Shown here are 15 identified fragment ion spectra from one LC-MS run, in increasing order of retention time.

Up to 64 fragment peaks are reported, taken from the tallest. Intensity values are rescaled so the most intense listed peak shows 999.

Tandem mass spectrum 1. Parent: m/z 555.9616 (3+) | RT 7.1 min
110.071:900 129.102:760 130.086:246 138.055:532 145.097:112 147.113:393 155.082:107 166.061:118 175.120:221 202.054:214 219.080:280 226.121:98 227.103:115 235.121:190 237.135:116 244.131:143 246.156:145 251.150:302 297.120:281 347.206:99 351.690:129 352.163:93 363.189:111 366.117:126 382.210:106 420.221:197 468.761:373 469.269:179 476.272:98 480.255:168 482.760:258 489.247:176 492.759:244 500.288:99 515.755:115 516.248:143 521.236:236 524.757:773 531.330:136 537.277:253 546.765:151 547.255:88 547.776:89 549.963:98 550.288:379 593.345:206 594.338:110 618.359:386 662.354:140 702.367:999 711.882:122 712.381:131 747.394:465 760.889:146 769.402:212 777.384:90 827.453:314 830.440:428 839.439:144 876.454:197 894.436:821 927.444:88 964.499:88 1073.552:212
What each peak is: 702.367 -> y6, 110.071 -> Imm-H, 129.102 -> y1-H2O, 147.113 -> y1, 550.288 -> precursor-NH3+++, 827.453 -> b7, 482.760 -> b8++, 537.277 -> y9++, 130.086 -> y1-NH3, 769.402 -> y13++, 1073.552 -> y9, 593.345 -> b5, 420.221 -> y7++, 480.255 -> b4, 760.889 -> y13-NH3++, 839.439 -> y7, 244.131 -> b2, 662.354 -> y11++, 712.381 -> y12++ iso1, 351.690 -> y6++, 711.882 -> y12++, 227.103 -> b2-NH3, 363.189 -> y3, 549.963 -> precursor-H2O+++, 476.272 -> y4, 226.121 -> b2-H2O, 352.163 -> int. DVH, 964.499 -> b8
Possible identities: {"KDVHLPHHPELTDK": "99%"}

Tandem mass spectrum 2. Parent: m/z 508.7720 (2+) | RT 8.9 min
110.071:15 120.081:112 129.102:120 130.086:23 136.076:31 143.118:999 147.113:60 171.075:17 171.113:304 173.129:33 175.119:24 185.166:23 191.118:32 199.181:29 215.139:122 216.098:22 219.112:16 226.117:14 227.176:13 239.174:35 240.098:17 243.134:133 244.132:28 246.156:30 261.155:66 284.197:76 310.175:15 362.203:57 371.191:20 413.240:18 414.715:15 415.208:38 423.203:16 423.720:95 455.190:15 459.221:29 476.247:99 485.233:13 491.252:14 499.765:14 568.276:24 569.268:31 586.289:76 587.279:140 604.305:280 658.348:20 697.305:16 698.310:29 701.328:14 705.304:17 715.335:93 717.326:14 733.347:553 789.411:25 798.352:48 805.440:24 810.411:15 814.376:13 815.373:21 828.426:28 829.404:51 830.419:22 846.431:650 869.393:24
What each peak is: 143.118 -> a2, 846.431 -> y7, 733.347 -> y6, 171.113 -> b2, 604.305 -> y5, 587.279 -> y5-NH3, 243.134 -> int. LE, 215.139 -> int. LE-CO, 129.102 -> y1-H2O, 476.247 -> y4, 423.720 -> y7++, 715.335 -> y6-H2O, 284.197 -> b3, 586.289 -> y5-H2O, 261.155 -> y2, 147.113 -> y1, 362.203 -> y3, 829.404 -> y7-NH3, 415.208 -> y7-NH3++, 199.181 -> int. IL-CO, 459.221 -> y4-NH3, 244.132 -> y2-NH3, 828.426 -> y7-H2O, 130.086 -> y1-NH3, 216.098 -> int. NT, 371.191 -> int. LEQ, 413.240 -> b4, 414.715 -> y7-H2O++, 499.765 -> precursor-H2O++, 227.176 -> int. IL, 485.233 -> int. LEQN
Possible identities: {"GILEQNTNK": "99%"}

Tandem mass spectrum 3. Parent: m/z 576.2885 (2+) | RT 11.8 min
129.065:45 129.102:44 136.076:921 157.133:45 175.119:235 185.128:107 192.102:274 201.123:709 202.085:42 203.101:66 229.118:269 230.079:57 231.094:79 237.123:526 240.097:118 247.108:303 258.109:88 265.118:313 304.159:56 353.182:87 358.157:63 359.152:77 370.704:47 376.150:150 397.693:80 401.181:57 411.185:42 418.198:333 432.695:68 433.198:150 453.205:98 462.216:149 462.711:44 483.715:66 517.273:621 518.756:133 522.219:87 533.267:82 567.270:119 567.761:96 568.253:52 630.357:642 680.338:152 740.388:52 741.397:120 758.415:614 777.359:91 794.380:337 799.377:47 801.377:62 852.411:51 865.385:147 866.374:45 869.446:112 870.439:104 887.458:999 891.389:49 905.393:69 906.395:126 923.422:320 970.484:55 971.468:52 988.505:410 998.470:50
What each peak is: 887.458 -> y7, 136.076 -> Imm-Y, 630.357 -> y5, 517.273 -> y4, 758.415 -> y6, 237.123 -> a2, 988.505 -> y8, 265.118 -> b2, 247.108 -> b2-H2O, 175.119 -> y1, 376.150 -> b3-H2O, 240.097 -> int. EQ-H2O, 869.446 -> y7-H2O, 870.439 -> y7-NH3, 258.109 -> int. EQ, 522.219 -> b4, 401.181 -> y3-NH3, 304.159 -> y2, 370.704 -> y6-H2O++
Possible identities: {"YTEQLVNER": "99%"}
Further peaks fit a co-eluting peptide: DLENFDKDR, 2+, precursor 576.27. Ions: 229.118 -> b2, 533.267 -> y4, 680.338 -> y5, 794.380 -> y6, 923.422 -> y7

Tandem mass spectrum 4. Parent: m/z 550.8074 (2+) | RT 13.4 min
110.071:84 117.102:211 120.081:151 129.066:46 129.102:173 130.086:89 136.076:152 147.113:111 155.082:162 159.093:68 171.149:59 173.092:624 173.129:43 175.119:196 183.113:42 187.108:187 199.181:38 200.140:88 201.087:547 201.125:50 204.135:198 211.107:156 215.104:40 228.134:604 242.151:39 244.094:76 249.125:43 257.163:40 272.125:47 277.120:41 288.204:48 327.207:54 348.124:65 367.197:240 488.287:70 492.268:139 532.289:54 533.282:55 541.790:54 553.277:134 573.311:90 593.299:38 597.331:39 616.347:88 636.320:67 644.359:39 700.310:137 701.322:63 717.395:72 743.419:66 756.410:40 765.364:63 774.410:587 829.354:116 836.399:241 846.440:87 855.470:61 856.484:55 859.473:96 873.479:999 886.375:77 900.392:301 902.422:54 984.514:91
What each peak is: 873.479 -> y8, 228.134 -> b2, 774.410 -> y7, 367.197 -> b4-NH3, 175.119 -> y1, 211.107 -> b2-NH3, 492.268 -> y9-H2O++, 984.514 -> y9-NH3, 200.140 -> a2, 616.347 -> y5, 717.395 -> y6, 488.287 -> y4, 855.470 -> y8-H2O, 327.207 -> b3, 756.410 -> y7-H2O
Possible identities: {"VQVGTQAIER": "99%"}

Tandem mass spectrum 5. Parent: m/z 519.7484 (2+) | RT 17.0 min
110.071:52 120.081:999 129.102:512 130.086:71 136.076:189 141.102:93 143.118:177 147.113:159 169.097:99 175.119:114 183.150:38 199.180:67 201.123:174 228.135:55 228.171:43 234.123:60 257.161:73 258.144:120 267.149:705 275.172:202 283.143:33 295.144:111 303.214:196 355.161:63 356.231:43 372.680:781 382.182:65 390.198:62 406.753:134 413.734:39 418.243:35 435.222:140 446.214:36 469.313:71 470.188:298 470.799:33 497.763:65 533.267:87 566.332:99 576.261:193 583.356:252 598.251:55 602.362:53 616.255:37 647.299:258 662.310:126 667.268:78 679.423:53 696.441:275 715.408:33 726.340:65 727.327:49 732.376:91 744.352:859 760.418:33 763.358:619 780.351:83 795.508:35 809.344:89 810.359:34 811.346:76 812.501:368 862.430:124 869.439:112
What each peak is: 120.081 -> Imm-F, 744.352 -> y7, 372.680 -> y7++, 267.149 -> a2, 129.102 -> y1-H2O, 470.188 -> int. PAGED, 647.299 -> y6, 275.172 -> y2, 576.261 -> y5, 147.113 -> y1, 258.144 -> y2-NH3, 295.144 -> b2, 169.097 -> int. PA, 141.102 -> int. PA-CO, 257.161 -> y2-H2O, 130.086 -> y1-NH3, 726.340 -> y7-H2O, 355.161 -> int. PAGE, 390.198 -> y3, 598.251 -> int. PAGEDQ, 727.327 -> y7-NH3, 446.214 -> y8++
Possible identities: {"FFPAGEDQK": "99%"}
Further peaks fit a co-eluting peptide: KGVAINLVTEDDKR, 3+, precursor 519.96. Ions: 175.119 -> y1, 303.214 -> y2, 356.231 -> b4, 418.243 -> y3, 469.313 -> b5, 533.267 -> y4, 583.356 -> b6, 662.310 -> y5, 696.441 -> b7, 763.358 -> y6, 795.508 -> b8, 862.430 -> y7

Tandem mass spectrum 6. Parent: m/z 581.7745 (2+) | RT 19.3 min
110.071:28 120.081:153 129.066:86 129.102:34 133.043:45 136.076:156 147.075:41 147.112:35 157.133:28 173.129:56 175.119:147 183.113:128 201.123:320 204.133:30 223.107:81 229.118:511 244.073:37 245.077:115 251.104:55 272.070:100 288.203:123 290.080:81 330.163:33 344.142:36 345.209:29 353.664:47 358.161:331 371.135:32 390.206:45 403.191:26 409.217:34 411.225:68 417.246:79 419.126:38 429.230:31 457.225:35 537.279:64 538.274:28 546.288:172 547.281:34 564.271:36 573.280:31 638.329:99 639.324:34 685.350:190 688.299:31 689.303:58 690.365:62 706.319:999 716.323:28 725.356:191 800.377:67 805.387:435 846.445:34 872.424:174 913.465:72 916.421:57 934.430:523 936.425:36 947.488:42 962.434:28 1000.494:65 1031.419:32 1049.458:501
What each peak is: 706.319 -> y5, 934.430 -> y7, 229.118 -> b2, 1049.458 -> y8, 805.387 -> y6, 358.161 -> b3, 201.123 -> a2, 546.288 -> y4, 175.119 -> y1, 288.203 -> y2, 245.077 -> int. DE, 272.070 -> int. C(cam)E-H2O, 290.080 -> int. C(cam)E, 417.246 -> y3, 916.421 -> y7-H2O, 353.664 -> y5++, 133.043 -> Imm-C(cam), 419.126 -> int. C(cam)EE, 457.225 -> b4, 330.163 -> a3
Possible identities: {"LDEVC(cam)EELR": "99%"}
Further peaks fit a co-eluting peptide: YSLDPENPTK, 2+, precursor 582.28. Ions: 147.112 -> y1, 251.104 -> b2, 685.350 -> y6, 800.377 -> y7, 913.465 -> y8, 1000.494 -> y9

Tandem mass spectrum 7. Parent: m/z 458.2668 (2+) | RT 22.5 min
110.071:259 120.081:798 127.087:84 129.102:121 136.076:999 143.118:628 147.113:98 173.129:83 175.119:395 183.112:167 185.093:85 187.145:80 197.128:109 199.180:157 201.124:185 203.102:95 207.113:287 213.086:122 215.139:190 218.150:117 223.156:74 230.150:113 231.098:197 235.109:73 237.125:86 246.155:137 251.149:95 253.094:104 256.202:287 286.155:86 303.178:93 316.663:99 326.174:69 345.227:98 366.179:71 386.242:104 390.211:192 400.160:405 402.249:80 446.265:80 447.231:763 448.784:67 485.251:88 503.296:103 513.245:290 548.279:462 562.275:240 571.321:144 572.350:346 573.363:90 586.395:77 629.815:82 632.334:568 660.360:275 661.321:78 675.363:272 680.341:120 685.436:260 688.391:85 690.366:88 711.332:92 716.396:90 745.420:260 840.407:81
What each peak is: 175.119 -> y1, 572.350 -> y5, 685.436 -> y6, 231.098 -> b2, 246.155 -> y2, 213.086 -> b2-H2O, 345.227 -> y3, 203.102 -> a2, 326.174 -> b3-H2O
Possible identities: {"ETLINVAR": "90%"}
Further peaks fit a co-eluting peptide: FDHIFYTGSQR, 3+, precursor 457.55. Ions: 303.178 -> y2, 390.211 -> y3, 400.160 -> b3, 447.231 -> y4, 513.245 -> b4, 548.279 -> y5

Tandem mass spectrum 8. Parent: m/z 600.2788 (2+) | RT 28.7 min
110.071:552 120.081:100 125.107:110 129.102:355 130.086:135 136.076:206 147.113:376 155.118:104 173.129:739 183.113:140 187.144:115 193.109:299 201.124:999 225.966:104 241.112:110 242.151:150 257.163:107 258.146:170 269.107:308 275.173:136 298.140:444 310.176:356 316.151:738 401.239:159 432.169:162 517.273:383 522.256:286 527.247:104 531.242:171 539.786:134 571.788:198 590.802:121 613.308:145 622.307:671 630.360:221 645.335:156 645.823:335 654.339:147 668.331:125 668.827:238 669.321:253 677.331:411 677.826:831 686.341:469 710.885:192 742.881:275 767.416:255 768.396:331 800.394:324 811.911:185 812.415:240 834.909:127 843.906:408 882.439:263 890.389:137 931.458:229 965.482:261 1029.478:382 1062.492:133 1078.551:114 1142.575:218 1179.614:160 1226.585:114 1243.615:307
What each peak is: 110.071 -> Imm-H, 147.113 -> y1, 310.176 -> y2, 129.102 -> y1-H2O, 768.396 -> y6, 269.107 -> b2, 522.256 -> y4, 669.321 -> y5, 931.458 -> y7, 136.076 -> Imm-Y, 531.242 -> b4, 432.169 -> b3, 890.389 -> b7, 130.086 -> y1-NH3, 1062.492 -> y8, 241.112 -> a2, 120.081 -> Imm-F
Possible identities: {"HMYVFPDYK": "99%"}
Further peaks fit a co-eluting peptide: LSDIQTLM(ox)DHLNQQK, 3+, precursor 600.64. Ions: 201.124 -> b2, 275.173 -> y2, 316.151 -> b3, 517.273 -> y4, 630.360 -> y5, 767.416 -> y6, 882.439 -> y7, 1029.478 -> y8, 1243.615 -> y10

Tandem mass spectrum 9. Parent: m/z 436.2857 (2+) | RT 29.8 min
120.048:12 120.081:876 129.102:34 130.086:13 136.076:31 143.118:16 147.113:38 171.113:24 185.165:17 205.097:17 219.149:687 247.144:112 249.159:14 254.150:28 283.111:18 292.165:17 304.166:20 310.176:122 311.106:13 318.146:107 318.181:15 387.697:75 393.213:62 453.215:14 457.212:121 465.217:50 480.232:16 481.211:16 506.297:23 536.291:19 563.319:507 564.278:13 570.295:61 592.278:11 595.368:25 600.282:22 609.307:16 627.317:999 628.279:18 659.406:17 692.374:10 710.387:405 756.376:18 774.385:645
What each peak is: 147.113 -> y1, 129.102 -> y1-H2O, 659.406 -> y6, 185.165 -> a2, 130.086 -> y1-NH3
Possible identities: {"VLLQALSK": "90%"}
Further peaks fit a co-eluting peptide: VFGLM(ox)YK, 2+, precursor 437.23. Ions: 247.144 -> b2, 304.166 -> b3, 310.176 -> y2, 457.212 -> y3, 570.295 -> y4, 627.317 -> y5, 774.385 -> y6

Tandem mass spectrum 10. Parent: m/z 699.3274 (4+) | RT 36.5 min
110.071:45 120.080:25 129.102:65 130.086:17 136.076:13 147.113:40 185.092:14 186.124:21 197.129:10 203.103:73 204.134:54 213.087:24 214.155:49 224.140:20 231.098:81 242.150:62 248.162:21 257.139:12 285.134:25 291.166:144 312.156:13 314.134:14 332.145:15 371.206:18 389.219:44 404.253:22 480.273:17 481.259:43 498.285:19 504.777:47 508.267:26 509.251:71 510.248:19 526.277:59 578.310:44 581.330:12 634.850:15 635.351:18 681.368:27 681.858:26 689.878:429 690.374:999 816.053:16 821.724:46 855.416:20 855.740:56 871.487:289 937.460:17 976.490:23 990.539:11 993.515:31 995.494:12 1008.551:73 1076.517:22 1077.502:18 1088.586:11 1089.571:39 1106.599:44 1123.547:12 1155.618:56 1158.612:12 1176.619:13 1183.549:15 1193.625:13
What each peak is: 231.098 -> b2, 203.103 -> a2, 129.102 -> y1-H2O, 821.724 -> y20+++, 110.071 -> Imm-H, 147.113 -> y1, 213.087 -> b2-H2O, 1076.517 -> y17++, 248.162 -> y2, 937.460 -> y15++, 130.086 -> y1-NH3, 1183.549 -> y19++, 332.145 -> b3, 314.134 -> b3-H2O, 136.076 -> Imm-Y, 1123.547 -> y8
Possible identities: {"TETPDVYDTKPGETHTYYWYVTK": "90%"}
Further peaks fit a co-eluting peptide: QLFHPEQLISGK, 2+, precursor 698.88. Ions: 204.134 -> y2, 242.150 -> b2, 291.166 -> y3, 389.219 -> b3, 404.253 -> y4, 526.277 -> b4, 871.487 -> y8, 993.515 -> b8, 1008.551 -> y9, 1106.599 -> b9, 1155.618 -> y10, 1193.625 -> b10

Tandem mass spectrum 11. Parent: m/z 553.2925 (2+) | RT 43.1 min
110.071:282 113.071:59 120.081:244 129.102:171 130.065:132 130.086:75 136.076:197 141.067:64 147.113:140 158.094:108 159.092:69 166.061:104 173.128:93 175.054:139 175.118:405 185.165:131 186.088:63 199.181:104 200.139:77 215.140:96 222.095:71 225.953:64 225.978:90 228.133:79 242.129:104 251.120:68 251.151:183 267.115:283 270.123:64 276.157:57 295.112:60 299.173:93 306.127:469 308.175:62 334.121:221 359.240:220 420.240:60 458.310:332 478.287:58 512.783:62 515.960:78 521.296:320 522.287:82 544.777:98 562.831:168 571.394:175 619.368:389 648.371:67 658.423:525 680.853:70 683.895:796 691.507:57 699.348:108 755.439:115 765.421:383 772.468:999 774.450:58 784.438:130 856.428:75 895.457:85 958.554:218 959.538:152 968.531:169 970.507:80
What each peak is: 772.468 -> y7, 658.423 -> y6, 306.127 -> a2, 175.118 -> y1, 458.310 -> y4, 521.296 -> precursor-CH4SO++, 334.121 -> b2, 359.240 -> y3, 958.554 -> y8, 571.394 -> y5, 755.439 -> y7-NH3, 158.094 -> y1-NH3, 544.777 -> precursor-NH3++, 159.092 -> Imm-W, 270.123 -> b2-CH4SO
Possible identities: {"M(ox)WNSIVALR": "99%"}
Species: Scophthalmus maximus

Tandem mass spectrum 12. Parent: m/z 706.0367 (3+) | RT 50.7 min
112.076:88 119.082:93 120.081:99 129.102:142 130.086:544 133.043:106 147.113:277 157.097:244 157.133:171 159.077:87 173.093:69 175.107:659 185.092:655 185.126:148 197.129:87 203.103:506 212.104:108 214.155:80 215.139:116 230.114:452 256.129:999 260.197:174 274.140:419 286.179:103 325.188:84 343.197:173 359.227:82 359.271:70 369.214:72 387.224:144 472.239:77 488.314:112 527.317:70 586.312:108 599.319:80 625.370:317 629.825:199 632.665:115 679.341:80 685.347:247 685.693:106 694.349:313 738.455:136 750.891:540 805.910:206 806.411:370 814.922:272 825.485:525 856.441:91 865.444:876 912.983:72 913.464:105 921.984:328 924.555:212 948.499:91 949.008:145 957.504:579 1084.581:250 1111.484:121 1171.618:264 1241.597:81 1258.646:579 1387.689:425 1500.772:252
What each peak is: 256.129 -> b3-H2O, 865.444 -> y15++, 175.107 -> a2, 185.092 -> b2-H2O, 1258.646 -> y11, 957.504 -> y17++, 130.086 -> y1-NH3, 750.891 -> y13++, 825.485 -> y7, 203.103 -> b2, 230.114 -> int. TQ, 1387.689 -> y12, 274.140 -> b3, 806.411 -> y14-NH3++, 921.984 -> y16++, 625.370 -> y5, 694.349 -> y12++, 147.113 -> y1, 814.922 -> y14++, 1171.618 -> y10, 1500.772 -> y13, 1084.581 -> y9, 685.347 -> y12-H2O++, 924.555 -> y8, 629.825 -> y11++, 260.197 -> y2, 343.197 -> int. LTQ, 949.008 -> y17-H2O++ iso1, 387.224 -> b4, 129.102 -> y1-H2O, 738.455 -> y6, 215.139 -> int. LT, 212.104 -> int. TQ-H2O, 586.312 -> y10++, 133.043 -> Imm-C(cam), 913.464 -> y16-NH3++, 286.179 -> int. TAL, 948.499 -> y17-H2O++, 856.441 -> y15-H2O++, 197.129 -> int. LT-H2O, 325.188 -> int. LTQ-H2O, 359.227 -> a4, 472.239 -> int. TQLE, 912.983 -> y16-H2O++, 369.214 -> b4-H2O, 173.093 -> int. TA
Possible identities: {"TTALTQLESSC(cam)VSIHEVLK": "99%"}
Species: Scophthalmus maximus

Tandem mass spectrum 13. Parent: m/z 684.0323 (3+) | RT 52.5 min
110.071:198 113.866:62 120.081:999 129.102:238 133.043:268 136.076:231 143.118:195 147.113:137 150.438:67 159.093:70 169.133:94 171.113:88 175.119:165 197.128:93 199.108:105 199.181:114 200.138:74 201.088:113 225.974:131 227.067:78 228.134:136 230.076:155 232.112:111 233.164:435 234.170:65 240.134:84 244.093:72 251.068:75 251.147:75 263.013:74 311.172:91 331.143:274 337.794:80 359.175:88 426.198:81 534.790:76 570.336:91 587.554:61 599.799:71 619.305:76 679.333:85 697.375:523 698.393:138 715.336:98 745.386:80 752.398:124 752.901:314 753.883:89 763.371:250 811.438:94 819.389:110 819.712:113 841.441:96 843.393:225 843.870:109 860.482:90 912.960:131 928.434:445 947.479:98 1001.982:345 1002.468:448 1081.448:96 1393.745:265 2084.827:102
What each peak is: 697.375 -> y12++, 331.143 -> b3, 133.043 -> Imm-C(cam), 1393.745 -> y12, 110.071 -> Imm-H, 143.118 -> a2, 175.119 -> y1, 752.398 -> y13-H2O++, 171.113 -> b2, 359.175 -> int. C(cam)VV, 534.790 -> y9++
Possible identities: {"GLC(cam)VVQPVENLSHESLIR": "90%"}

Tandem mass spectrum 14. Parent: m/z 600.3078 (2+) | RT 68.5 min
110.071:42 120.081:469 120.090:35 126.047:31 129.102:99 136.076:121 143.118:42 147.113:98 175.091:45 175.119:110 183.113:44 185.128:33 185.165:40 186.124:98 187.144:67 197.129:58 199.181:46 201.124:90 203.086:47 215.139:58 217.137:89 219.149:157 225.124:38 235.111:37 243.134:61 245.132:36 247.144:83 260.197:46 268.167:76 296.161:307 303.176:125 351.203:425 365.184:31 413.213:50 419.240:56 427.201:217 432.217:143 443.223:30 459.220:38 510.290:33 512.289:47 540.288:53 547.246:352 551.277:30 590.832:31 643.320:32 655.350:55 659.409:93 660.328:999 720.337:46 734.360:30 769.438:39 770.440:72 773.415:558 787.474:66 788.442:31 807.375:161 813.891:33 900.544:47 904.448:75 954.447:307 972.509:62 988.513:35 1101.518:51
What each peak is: 660.328 -> y5, 773.415 -> y6, 547.246 -> y4, 296.161 -> b3, 427.201 -> b4, 432.217 -> y3, 303.176 -> y2, 175.119 -> y1, 217.137 -> int. MI-CO, 268.167 -> a3, 904.448 -> y7, 197.129 -> a2, 540.288 -> b5, 512.289 -> a5, 203.086 -> int. AM, 175.091 -> int. AM-CO, 225.124 -> b2, 245.132 -> int. MI, 185.128 -> int. LA
Possible identities: {"(pyro)-QLAMILDEQR": "99%"}

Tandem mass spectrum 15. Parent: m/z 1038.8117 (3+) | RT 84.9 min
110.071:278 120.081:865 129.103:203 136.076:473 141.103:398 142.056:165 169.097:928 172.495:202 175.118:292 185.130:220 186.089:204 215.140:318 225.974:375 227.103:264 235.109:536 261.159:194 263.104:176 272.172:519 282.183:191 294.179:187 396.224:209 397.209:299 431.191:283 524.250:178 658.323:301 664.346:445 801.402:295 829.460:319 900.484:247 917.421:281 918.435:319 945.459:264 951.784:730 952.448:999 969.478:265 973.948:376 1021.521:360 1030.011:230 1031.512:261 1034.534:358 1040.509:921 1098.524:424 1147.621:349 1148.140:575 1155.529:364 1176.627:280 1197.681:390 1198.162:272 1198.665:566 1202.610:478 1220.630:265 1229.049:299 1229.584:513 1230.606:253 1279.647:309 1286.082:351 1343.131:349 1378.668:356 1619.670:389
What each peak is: 120.081 -> Imm-F, 235.109 -> a2, 272.172 -> y2, 136.076 -> Imm-Y, 664.346 -> y5, 1619.670 -> y12, 973.948 -> y15++, 1155.529 -> y18++, 1286.082 -> y20++, 658.323 -> b6, 1229.049 -> y19++, 801.402 -> y6, 175.118 -> y1, 431.191 -> b4, 917.421 -> y14++, 110.071 -> Imm-H, 396.224 -> int. PALN, 282.183 -> int. PAL, 263.104 -> b2
Possible identities: {"DFPALNFDTFLTIDDDYFYHTQYPR": "99%"}

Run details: Species: Scophthalmus maximus. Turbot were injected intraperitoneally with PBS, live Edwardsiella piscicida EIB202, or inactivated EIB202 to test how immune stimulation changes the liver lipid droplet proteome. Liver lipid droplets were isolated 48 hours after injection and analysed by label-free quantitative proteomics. Sample details: material: liver lipid droplets; time: 48 hours post-injection; treatment: PBS injection (control). The peptides result from digestion with trypsin. Fragmentation: HCD; instrument: Q Exactive HF.